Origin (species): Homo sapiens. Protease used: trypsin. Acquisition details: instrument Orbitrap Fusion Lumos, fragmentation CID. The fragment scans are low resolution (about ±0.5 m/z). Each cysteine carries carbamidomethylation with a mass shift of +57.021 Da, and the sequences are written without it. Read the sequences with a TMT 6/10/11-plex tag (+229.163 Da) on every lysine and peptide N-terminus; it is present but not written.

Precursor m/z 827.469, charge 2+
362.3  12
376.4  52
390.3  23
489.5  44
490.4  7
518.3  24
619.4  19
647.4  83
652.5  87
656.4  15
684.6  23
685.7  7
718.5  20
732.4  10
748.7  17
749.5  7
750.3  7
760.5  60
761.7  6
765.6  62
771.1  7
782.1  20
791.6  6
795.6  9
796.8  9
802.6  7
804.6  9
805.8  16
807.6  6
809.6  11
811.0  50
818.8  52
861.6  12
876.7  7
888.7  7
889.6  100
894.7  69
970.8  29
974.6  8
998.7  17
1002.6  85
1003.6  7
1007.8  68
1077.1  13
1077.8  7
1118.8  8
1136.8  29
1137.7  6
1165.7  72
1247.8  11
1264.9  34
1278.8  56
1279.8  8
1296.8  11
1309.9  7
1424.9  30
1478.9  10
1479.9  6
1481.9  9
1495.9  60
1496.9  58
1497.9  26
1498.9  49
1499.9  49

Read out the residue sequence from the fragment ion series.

The precursor has m/z 827.469 and charge 2+, which gives a neutral mass of 1652.923 Da.

y ions read from the C-terminal end; the starting point is water plus a proton (19.018):
y1 376.4: +357.4 = K(+229.16)
y2 489.5: +113.1 = L/I
y3 652.5: +163.0 = Y
y4 765.6: +113.1 = L/I
y5 894.7: +129.1 = E
y6 1007.8: +113.1 = L/I
y7 1136.8: +129.0 = E
y8 1264.9: +128.1 = Q
Last y ion to MH+: 389.0 = C(+57.02) with the terminal +229.16

Start at 1.007 (a proton) and follow the b series from the N-terminus:
b1 390.3: +389.3 = C(+57.02) with the terminal +229.16
b2 518.3: +128.0 = Q
b3 647.4: +129.1 = E
b4 760.5: +113.1 = L/I
b5 889.6: +129.1 = E
b6 1002.6: +113.0 = L/I
b7 1165.7: +163.1 = Y
b8 1278.8: +113.1 = L/I
The whole peptide (MH+ - H2O) lies 357.1 above the last b ion, matching K(+229.16)

Match = CQEIEIYLK, mass (calc.) = 1652.921 Da. The steps do not tell L from I, so the letters chosen there are not shown by the ladders.

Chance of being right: 99%
Annotation:
b5	889.6
y3	652.5
b6	1002.6
b3	647.4
b7	1165.7
y5	894.7
y6	1007.8
y4	765.6
b4	760.5
b8	1278.8
p-H2O 2+	818.8
y1	376.4
y2	489.5
y8	1264.9
y7	1136.8
b2	518.3
b1	390.3
a3	619.4
y4-NH3	748.7
a1	362.3
a5	861.6
y8-NH3	1247.8
y7-H2O	1118.8
b8 13C	1279.8
a6	974.6
y4-NH3 13C	749.5
y5-H2O	876.7
b6 13C	1003.6
b4 13C	761.7